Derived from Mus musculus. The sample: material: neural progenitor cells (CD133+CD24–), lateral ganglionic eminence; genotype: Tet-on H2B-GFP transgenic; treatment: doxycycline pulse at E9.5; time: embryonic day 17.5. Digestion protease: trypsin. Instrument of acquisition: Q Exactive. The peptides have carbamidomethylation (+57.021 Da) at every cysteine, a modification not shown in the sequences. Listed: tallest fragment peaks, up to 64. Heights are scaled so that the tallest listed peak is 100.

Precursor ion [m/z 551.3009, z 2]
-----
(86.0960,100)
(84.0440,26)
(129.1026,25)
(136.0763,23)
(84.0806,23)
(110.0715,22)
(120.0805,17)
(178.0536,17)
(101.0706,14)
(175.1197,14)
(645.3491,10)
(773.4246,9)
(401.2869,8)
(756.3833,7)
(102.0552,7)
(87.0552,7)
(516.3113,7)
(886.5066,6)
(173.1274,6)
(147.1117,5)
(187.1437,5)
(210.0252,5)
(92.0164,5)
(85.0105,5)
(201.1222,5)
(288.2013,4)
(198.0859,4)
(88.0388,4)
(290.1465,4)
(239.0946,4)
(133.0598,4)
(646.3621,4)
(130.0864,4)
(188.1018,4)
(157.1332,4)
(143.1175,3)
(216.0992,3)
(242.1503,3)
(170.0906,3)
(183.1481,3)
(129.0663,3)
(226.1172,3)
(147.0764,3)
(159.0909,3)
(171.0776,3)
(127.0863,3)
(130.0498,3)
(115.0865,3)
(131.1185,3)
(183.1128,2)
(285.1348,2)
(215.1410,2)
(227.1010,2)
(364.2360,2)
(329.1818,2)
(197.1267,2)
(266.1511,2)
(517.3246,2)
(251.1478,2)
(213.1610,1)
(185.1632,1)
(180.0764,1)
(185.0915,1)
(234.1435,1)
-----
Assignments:
mz,ion
84.04,immonium E-H2O
86.10,immonium L/I
88.04,immonium D
101.07,a1
102.06,immonium E
175.12,y1
188.10,a2
198.09,b2-H2O
216.10,b2
288.20,y2
329.18,b3
401.29,y3
516.31,y4
645.35,y5
756.38,y6-NH3
773.42,y6
886.51,y7
Match: QSLQEDLLR, 99%
Calculated mass: 1100.5826 Da; Explained intensity: 47%; Cleavages seen: 7 of 8; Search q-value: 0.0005; Protein: DNA mismatch repair protein Msh2 (Msh2, P43247); Protein positions: 374-382; Species: Mus musculus